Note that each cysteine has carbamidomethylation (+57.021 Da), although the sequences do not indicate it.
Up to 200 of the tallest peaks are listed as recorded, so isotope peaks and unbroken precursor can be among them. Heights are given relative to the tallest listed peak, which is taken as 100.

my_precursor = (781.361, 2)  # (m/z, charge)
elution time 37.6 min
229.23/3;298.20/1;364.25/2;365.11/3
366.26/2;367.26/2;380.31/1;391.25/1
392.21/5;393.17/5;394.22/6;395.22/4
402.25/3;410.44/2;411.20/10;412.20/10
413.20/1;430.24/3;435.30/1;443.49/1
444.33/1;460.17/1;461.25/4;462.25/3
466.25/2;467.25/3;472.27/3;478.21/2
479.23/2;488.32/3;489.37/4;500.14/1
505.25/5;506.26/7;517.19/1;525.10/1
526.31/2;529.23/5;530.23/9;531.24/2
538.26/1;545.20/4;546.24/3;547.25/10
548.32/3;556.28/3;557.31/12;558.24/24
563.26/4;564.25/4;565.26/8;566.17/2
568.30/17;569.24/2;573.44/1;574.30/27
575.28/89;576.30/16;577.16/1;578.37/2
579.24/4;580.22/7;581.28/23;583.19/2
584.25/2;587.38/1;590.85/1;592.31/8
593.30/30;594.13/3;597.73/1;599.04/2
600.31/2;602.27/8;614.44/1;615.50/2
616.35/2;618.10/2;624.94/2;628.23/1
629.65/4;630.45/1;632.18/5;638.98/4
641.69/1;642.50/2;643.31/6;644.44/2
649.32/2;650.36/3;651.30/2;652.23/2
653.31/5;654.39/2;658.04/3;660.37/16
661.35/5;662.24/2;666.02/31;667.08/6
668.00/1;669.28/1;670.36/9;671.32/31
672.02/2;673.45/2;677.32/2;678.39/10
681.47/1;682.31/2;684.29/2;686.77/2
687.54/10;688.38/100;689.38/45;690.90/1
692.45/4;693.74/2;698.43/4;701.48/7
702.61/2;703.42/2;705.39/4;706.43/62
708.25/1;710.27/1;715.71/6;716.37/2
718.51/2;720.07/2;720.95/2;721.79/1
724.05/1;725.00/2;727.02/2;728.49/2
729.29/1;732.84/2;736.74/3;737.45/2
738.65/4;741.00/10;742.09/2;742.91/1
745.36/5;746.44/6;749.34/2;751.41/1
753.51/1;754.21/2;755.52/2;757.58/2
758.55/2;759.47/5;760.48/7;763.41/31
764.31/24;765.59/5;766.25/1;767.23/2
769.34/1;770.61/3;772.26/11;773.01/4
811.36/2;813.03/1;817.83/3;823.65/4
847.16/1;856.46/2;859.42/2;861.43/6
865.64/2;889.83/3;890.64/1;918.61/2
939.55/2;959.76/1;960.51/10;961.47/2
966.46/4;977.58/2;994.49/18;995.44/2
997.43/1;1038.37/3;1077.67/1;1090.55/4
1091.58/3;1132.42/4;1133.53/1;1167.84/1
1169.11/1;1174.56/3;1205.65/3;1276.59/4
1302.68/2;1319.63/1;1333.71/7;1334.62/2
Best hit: LEGGKDTCVGDSGGPL (firm, 99%)
PTMs: only the fixed ones; Calculated monoisotopic mass: 1560.7090 Da; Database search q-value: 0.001; Source protein: Kallikrein-1 (KLK1, P06870); Position in protein: 203-218; Specificity: one end was not made by the enzyme; Residues the ladder does not order: L1-E2, K5-D6, T7-V9, S12-G13, P15-L16
Explained peaks: 660.37 -> y14++, 772.26 -> precursor-H2O++, 412.20 -> y5-H2O, 960.51 -> b9, 602.27 -> y7, 1333.71 -> b14, 1276.59 -> b13, 1132.42 -> b11, 545.20 -> y6, 467.25 -> b5-H2O, 430.24 -> y5, 229.23 -> y2, 1205.65 -> y12, 600.31 -> b6, 1334.62 -> b14 M+1, 584.25 -> y7-H2O, 684.29 -> b7-NH3, 961.47 -> b9 M+1, 413.20 -> y5-H2O M+1, 1133.53 -> b11 M+1

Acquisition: Derived from Homo sapiens. Experimental condition: method: Orbitrap Fusion Lumos, chymotrypsin digest, CID. Protein cleavage by chymotrypsin. Fragmentation mode: CID. Fragment m/z values are accurate only to about 0.5.